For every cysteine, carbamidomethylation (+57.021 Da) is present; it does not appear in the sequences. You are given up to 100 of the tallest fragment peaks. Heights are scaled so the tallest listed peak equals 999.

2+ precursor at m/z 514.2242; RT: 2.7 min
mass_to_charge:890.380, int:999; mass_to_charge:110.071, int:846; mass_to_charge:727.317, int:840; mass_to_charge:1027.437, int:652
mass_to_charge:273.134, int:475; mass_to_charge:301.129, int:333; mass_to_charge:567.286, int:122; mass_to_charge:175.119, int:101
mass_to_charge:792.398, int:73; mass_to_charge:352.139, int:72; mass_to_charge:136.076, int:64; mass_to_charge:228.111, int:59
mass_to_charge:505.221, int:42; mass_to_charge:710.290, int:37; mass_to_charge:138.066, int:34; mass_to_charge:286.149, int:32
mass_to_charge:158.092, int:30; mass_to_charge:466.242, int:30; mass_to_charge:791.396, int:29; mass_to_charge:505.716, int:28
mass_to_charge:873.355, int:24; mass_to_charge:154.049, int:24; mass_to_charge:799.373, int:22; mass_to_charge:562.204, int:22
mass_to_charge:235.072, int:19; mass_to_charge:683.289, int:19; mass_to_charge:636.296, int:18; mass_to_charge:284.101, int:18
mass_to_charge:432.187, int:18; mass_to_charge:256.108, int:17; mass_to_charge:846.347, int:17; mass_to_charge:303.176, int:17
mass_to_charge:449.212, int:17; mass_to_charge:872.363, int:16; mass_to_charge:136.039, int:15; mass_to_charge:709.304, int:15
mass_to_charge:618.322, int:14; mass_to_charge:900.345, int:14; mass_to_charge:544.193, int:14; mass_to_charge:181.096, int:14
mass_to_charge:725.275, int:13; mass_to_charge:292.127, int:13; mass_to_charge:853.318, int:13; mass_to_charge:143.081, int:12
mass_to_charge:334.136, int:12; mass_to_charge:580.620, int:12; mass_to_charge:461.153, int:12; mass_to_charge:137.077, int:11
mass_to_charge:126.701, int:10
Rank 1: HYCTYQR
P(correct): 0.99
Runners-up: none in contention
Mods: only the fixed ones
Calculated mass: 1026.4341 Da
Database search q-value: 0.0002
Explained peaks: 890.38 -> y6, 110.07 -> imm(H), 727.32 -> y5, 1027.44 -> prec, 273.13 -> a2, 301.13 -> b2, 567.29 -> y4, 175.12 -> y1, 136.08 -> imm(Y), 505.22 -> prec-18(2+), 710.29 -> y5-17, 286.15 -> y2-17, 158.09 -> y1-17, 466.24 -> y3, 505.72 -> prec-17(2+), 873.36 -> y6-17, 562.20 -> b4, 303.18 -> y2, 449.21 -> y3-17, 872.36 -> y6-18, 709.30 -> y5-18, 544.19 -> b4-18, 725.28 -> b5, 292.13 -> YQ internal, 853.32 -> b6, 461.15 -> b3, 137.08 -> imm(Y) iso1

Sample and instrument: Recorded for this sample: material: cells. The protease here was trypsin. The instrument was Orbitrap Fusion Lumos.